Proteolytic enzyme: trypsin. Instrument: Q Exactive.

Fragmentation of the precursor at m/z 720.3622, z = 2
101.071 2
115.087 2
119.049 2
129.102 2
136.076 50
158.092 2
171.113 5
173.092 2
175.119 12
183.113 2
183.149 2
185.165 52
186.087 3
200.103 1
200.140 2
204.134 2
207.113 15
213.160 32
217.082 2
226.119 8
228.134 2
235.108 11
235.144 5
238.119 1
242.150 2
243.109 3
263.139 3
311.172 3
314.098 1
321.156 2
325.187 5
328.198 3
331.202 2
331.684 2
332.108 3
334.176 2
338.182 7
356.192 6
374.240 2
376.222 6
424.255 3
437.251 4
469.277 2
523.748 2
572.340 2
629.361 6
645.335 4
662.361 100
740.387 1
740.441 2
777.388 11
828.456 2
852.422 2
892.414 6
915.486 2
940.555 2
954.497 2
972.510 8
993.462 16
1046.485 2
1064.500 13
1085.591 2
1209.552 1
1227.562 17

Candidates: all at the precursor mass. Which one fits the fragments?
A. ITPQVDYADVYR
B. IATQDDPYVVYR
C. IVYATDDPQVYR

(C)
Matching b and y ions: 3 for A, 3 for B and 11 for C.

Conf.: 99%
Assignments: y1 (175.119); y2 (338.182); y3 (437.251); y5 (662.361); y6 (777.388); y7 (892.414); y8 (993.462); y9 (1064.500); y10 (1227.562); b2 (213.160); b3 (376.222); y1-NH3 (158.092); y2-NH3 (321.156); y9-H2O (1046.485); y9-H2O 2+ (523.748); y10-H2O (1209.552); a2 (185.165); internal-AT (173.092); internal-QV-CO (200.140); internal-YA-CO (207.113); internal-TD (217.082); internal-PQ (226.119); internal-QV (228.134); internal-YA (235.108); internal-VY-CO (235.144); internal-VY (263.139); internal-TDD-H2O (314.098); internal-PQV (325.187); internal-TDD (332.108); internal-VYA (334.176); imm. Q (101.071); imm. Y (136.076)
Another precursor seems to contribute: LGANIGSAQGPTGLGK, 2+, precursor 720.89. Ions: b2 (171.113); y2 (204.134); b3 (242.150); b4 (356.192); y4 (374.240); b5 (469.277); y6 (572.340); y7 (629.361); y9 (828.456); y10 (915.486); y11 (972.510); y12 (1085.591)